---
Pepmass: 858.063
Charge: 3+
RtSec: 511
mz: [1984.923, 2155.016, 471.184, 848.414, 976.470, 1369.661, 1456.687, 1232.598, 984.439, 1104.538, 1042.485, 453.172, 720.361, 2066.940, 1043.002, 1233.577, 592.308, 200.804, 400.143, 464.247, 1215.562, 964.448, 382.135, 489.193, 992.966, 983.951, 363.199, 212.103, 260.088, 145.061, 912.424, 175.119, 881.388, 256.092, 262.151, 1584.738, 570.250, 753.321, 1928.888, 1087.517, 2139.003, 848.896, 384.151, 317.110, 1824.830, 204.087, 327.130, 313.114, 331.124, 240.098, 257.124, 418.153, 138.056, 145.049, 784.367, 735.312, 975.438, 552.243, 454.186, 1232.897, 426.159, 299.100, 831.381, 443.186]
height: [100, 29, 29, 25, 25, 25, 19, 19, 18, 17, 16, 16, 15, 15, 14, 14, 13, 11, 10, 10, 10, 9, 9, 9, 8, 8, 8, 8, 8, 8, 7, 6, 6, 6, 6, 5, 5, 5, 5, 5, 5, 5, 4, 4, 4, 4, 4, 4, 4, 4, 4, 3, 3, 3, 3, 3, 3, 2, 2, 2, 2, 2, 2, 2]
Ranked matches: {"SGDGTAVGSQQQSHQQQQQQTTSR": "very strong, 99%"}
Modified residues: none; Monoisotopic mass: 2571.1658 Da; Bond coverage: 20 of 23; Species: Apis mellifera; Neutral mass: 2571.167 Da
Fragment matches:
- 175.12: y1+
- 262.15: y2+
- 363.20: y3+
- 464.25: y4+
- 592.31: y5+
- 720.36: y6+
- 848.41: y7+
- 976.47: y8+
- 1104.54: y9+
- 1232.60: y10+
- 1369.66: y11+
- 1456.69: y12+
- 1584.74: y13+
- 964.45: y16++
- 1984.92: y17+
- 992.97: y17++
- 1042.49: y18++
- 2155.02: y19+
- 145.06: b2+
- 260.09: b3+
- 317.11: b4+
- 418.15: b5+
- 489.19: b6+
- 831.38: y7-NH3+
- 1087.52: y9-NH3+
- 1215.56: y10-NH3+
- 784.37: y13-NH3++
- 912.42: y15-NH3++
- 983.95: y17-H2O++
- 984.44: y17-NH3++
- 2066.94: y18-NH3+
- 299.10: b4-H2O+
- 400.14: b5-H2O+
- 471.18: b6-H2O+
- 570.25: b7-H2O+
- 257.12: int QQ
- 331.12: int GDGT

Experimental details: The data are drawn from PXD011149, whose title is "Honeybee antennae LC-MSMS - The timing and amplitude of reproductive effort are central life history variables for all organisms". The sample originates from Apis mellifera. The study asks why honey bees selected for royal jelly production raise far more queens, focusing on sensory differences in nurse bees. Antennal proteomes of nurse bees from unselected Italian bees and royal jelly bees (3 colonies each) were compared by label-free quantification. Digestion was done with trypsin. Measured on Q Exactive.